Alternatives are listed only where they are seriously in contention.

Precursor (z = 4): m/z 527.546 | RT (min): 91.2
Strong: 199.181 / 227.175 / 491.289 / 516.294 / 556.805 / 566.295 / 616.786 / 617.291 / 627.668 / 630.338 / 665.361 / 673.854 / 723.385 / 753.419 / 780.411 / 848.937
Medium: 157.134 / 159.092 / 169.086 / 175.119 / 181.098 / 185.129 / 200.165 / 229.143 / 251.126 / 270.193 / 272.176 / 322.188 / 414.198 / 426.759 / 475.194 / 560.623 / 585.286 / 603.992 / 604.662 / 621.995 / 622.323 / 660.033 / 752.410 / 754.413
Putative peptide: LLALHNVSFMELLSAHRR, probability 0.99
PTMs: none
Formula: C94H155N29O24S
Monoisotopic mass: 2106.1520 Da
Explained intensity: 69%
Labelled peaks:
mz,ion
157.134,int(LA-CO)
175.119,y_1+
185.129,int(LA)
199.181,a_2+
227.175,b_2+
322.188,int(ALH)
426.759,y_7++
491.289,y_8++
556.805,y_9++
566.295,y_14+++
603.992,y_15+++
627.668,y_16+++
630.338,y_10++
665.361,y_17+++
673.854,y_11++
723.385,y_12++
780.411,y_13++
848.937,y_14++

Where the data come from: The origin of the sample is Homo sapiens. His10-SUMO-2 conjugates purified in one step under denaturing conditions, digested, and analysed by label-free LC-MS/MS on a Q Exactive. Sample conditions: strain: U2OS; treatment: hydroxyurea; time: 2 h; extract: His10-SUMO-2 conjugate purification (denaturing). The proteins had been digested by trypsin. Fragmentation type: HCD.